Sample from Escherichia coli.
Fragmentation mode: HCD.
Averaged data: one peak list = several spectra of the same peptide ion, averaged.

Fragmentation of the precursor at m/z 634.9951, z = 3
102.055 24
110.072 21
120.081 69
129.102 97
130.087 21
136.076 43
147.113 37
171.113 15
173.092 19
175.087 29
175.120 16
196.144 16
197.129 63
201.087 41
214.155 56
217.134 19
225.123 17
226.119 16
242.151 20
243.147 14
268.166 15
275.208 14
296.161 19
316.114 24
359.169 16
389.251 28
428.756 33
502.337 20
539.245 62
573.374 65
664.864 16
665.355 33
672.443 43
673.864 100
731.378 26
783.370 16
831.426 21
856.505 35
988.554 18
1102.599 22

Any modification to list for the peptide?
Yes, the peptide has oxidation on W10.

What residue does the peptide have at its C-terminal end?
Lysine [K].

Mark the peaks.
102.06 Imm-E, 120.08 Imm-F, 129.10 y1-H2O, 130.09 y1-NH3, 147.11 y1, 171.11 int VA, 173.09 int AE-CO, 201.09 int AE, 214.16 a2, 225.12 b2-NH3, 242.15 b2, 243.15 int NK, 275.21 y2, 296.16 b3-NH3, 316.11 int AED, 359.17 int PFN, 389.25 y3, 502.34 y4, 539.25 b5-H2O, 573.37 y5, 665.36 y11-NH3²⁺, 672.44 y6, 673.86 y11²⁺, 731.38 y12²⁺, 783.37 b7-H2O, 831.43 y14²⁺, 988.55 y8, 1102.60 y9

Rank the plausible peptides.
QLAEDPFNNW[Oxidation]VALNKK (0.99)

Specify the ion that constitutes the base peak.
Ion y11²⁺ is the peak at m/z 673.864: the last 11 residues (PFNNWVALNKK), charge 2+.

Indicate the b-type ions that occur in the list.
b2.